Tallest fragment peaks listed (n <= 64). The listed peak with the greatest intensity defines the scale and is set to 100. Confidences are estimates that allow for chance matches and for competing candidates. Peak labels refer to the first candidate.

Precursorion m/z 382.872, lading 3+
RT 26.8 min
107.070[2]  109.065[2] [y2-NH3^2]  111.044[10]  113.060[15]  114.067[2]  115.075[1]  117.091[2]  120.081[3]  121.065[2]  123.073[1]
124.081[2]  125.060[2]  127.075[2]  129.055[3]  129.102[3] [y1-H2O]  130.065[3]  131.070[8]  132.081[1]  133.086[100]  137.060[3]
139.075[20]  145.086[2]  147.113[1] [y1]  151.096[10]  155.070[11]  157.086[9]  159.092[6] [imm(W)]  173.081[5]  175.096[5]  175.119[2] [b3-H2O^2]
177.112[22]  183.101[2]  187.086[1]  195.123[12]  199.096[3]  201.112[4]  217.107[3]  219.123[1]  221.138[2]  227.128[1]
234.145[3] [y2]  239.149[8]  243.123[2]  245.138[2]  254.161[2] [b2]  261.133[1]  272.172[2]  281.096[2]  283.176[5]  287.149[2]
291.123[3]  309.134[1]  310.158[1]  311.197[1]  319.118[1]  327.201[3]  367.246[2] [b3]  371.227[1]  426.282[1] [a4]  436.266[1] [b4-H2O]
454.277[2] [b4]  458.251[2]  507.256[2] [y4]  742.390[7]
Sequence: RPLSWSWSK
P(correct): 90%
PTMs: none
Elemental formula: C54H79N15O13
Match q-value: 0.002
Source protein: BcDNA.GH08385 (BcDNA.GH08385, Q9Y124)
Taxon: Drosophila melanogaster
Order taken from the database: R1-P2, S6-W7

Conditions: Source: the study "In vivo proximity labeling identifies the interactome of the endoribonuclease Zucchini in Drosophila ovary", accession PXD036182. The sample comes from Drosophila melanogaster. The sample: material: ovary; extract: streptavidin-enriched biotinylated peptides. Cleaved with trypsin. Precursors were fragmented using HCD; instrument: Orbitrap Eclipse.